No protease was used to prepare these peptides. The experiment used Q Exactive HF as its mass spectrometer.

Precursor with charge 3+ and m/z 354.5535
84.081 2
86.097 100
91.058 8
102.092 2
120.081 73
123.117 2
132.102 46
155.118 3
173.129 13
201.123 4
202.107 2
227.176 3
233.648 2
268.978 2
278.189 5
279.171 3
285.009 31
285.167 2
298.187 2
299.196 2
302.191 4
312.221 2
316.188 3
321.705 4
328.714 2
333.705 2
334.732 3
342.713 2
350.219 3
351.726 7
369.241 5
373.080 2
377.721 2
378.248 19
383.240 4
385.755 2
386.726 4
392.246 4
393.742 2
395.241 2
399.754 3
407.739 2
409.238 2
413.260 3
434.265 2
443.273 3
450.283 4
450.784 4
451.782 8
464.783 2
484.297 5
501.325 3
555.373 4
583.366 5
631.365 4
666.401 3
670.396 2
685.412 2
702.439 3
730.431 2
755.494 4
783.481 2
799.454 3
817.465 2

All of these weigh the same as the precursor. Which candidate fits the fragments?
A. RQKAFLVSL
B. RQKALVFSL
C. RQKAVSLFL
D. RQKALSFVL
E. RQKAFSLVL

RQKAVSLFL, choice C. Matches among the b and y ions: 6 for A, 5 for B, 9 for C, 6 for D and 6 for E.

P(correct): 99%
Explained peaks: y(1) +L at 132.102 | y(2) +F at 279.171 | b(2) +RQ at 285.167 | b(3) +K at 413.260 | b(4) +A at 484.297 | b(5) +V at 583.366 | b(6) +S at 670.396 | b(7) +L at 783.481 | b(7)²⁺ at 392.246 | b(4)-H2O²⁺ at 233.648 | b(7)-H2O²⁺ at 383.240 | a(5) at 555.373 | int(SL-CO) at 173.129 | int(SL) at 201.123 | imm(K-NH3) at 84.081 | imm(L/I) at 86.097 | imm(F) at 120.081